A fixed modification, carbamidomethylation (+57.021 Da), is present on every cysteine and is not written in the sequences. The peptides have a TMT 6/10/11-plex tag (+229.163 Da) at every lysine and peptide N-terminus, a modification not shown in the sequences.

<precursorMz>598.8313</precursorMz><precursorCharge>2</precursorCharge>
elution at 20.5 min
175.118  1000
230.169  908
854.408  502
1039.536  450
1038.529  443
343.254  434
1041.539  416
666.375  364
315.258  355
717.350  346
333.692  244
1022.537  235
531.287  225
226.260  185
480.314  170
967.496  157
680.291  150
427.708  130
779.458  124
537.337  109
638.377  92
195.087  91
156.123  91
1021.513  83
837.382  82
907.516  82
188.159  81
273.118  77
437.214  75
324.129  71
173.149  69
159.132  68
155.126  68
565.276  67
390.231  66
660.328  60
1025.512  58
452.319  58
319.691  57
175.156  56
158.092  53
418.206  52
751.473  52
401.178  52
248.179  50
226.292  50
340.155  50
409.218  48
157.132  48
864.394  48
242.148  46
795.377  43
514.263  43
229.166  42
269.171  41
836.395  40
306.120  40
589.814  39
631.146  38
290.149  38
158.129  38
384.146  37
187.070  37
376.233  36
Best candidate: LHGELQDR, firm
Calculated monoisotopic mass: 1195.6512 Da
Error: -2.7 ppm
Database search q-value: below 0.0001
From protein: Nucleolar RNA helicase 2 (DDX21, Q9NR30)
Residues: 248-255
Species: Homo sapiens
Fragment assignments:
y1-NH3 158.092
y1 175.118
int. GE 187.070
int. HG 195.087
intact tag 230.169
int. LQ 242.148
y2-NH3 273.118
int. HGE-H2O 306.120
a1 315.258
int. HGE 324.129
b4++ 333.692
b1 343.254
b5++ 390.231
y3-NH3 401.178
y3 418.206
y7++ 427.708
int. HGEL 437.214
a2 452.319
b2 480.314
y4-NH3 514.263
y4 531.287
b3 537.337
a4 638.377
y5 660.328
b4 666.375
y6 717.350
b5 779.458
y7-H2O 836.395
y7-NH3 837.382
y7 854.408
b6 907.516
b7 1022.537

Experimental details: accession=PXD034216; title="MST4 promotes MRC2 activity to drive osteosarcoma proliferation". Sampled organism(s): Homo sapiens. Digestion enzyme: trypsin. Instrument = Orbitrap Fusion; fragmentation = HCD.